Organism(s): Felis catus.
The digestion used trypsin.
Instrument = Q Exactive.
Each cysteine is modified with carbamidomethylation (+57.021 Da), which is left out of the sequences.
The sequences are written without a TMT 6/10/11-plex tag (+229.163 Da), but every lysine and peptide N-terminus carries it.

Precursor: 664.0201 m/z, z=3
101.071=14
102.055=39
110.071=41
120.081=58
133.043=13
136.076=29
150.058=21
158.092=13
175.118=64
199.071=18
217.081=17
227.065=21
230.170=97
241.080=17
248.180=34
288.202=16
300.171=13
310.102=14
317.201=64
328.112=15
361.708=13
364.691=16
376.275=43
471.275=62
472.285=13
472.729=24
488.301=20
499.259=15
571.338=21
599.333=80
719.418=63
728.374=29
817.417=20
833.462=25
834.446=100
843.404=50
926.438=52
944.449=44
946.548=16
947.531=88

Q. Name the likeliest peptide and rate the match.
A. SPGQEDTVLN[Deamidated]GNFIIR (very high, 99%)

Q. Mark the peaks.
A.
  101.071 Q immonium
  102.055 E immonium
  120.081 F immonium
  158.092 y1-NH3+
  175.118 y1+
  199.071 int DT-H2O
  217.081 int DT
  230.170 whole tag
  288.202 y2+
  317.201 b1+
  471.275 b3+
  571.338 a4+
  599.333 b4+
  719.418 y6+
  728.374 b5+
  817.417 y7-NH3+
  834.446 y7+
  843.404 b6+
  926.438 b7-H2O+
  944.449 b7+
  947.531 y8+

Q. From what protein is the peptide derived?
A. Inter-alpha-trypsin inhibitor heavy chain 4 (ITIH4, A0ABI7XZM6), residues 279 to 294.

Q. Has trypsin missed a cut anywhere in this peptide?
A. No site was missed.

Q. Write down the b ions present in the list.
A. b1, b3, b4, b5, b6 and b7.

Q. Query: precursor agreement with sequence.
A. Using the theoretical m/z of 664.0196, one obtains an error of +0.7 ppm.